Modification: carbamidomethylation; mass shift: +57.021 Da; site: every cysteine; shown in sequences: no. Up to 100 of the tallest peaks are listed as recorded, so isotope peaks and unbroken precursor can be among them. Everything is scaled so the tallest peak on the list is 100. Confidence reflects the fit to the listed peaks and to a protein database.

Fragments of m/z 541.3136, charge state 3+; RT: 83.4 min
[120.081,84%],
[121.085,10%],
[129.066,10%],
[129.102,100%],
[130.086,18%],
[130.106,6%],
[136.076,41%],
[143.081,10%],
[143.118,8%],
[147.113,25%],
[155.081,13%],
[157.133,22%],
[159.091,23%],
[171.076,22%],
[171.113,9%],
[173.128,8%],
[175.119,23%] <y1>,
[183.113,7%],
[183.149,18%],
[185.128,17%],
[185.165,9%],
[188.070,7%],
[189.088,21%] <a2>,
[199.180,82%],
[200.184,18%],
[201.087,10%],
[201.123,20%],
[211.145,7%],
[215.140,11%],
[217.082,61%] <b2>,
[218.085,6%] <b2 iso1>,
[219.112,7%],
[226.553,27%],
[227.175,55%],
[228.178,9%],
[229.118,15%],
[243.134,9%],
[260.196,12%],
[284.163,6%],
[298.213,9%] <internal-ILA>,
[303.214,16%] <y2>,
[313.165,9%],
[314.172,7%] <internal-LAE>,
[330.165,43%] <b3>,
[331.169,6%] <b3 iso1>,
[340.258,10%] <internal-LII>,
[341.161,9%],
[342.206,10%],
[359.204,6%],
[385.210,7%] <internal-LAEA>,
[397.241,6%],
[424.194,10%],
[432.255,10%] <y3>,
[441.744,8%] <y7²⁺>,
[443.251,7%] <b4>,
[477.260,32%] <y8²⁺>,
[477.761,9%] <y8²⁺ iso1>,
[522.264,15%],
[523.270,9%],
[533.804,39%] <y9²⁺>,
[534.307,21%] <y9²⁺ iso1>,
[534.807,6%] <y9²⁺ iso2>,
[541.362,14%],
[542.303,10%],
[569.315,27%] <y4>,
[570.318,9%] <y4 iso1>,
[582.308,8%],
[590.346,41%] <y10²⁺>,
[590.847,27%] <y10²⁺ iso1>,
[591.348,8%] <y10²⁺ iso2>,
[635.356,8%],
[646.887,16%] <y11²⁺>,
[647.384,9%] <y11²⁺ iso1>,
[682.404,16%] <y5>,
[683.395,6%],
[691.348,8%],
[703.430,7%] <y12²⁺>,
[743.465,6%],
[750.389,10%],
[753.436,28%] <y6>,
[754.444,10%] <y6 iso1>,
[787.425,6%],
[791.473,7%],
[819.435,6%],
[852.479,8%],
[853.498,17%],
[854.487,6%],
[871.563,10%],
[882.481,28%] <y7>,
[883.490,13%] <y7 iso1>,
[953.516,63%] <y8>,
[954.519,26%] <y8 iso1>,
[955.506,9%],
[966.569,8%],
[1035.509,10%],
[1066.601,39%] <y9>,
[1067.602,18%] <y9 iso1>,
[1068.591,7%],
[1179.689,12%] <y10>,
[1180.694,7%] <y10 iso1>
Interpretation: TDLIILAEALHEKR
Est. probability: 99%
Calculated mass: 1620.9199 Da
Precursor mass error: -0.6 ppm
Protein match: Uridine kinase (Ferpe_0373, H9UAH0)

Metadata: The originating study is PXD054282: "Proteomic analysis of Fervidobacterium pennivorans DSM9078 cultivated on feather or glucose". The biological source of the sample is Fervidobacterium pennivorans DSM 9078. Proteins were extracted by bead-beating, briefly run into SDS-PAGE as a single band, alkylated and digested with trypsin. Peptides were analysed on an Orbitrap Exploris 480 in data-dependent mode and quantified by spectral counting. Sample details: strain: DSM 9078; genome: CP003260. Enzyme used for proteolysis: trypsin. Acquisition instrument: Orbitrap Exploris 480.